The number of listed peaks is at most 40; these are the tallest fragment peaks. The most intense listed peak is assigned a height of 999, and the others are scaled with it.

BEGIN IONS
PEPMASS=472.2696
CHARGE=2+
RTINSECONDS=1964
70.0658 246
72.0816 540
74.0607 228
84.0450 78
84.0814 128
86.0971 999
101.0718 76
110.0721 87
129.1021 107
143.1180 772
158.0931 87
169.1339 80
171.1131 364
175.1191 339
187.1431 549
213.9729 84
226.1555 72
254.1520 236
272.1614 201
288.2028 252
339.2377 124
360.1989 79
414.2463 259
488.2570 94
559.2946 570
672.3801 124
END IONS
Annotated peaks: y1 = 175.1191, y3 = 360.1989, y4 = 488.2570, y5 = 559.2946, y6 = 672.3801, b2 = 171.1131, b3 = 272.1614, y1-NH3 = 158.0931, b3-H2O = 254.1520, a2 = 143.1180, immonium T = 74.0607, immonium Q-NH3 = 84.0450, immonium L/I = 86.0971, immonium Q = 101.0718
Proposed sequence: GLTIAQQGR, probability 99%
Molecular formula: C39H70N14O13 | Error: -0.0 ppm | Share of listed intensity explained: 63% | Observed mass: 942.525 Da | Order not shown by the fragments: G1-L2, Q7-G8

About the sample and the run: The sample is from Microbacterium sp. LEw-1055. Conditions of this sample: strain: Viu22. Digestion of the proteins employed trypsin. The data come from Q Exactive HF.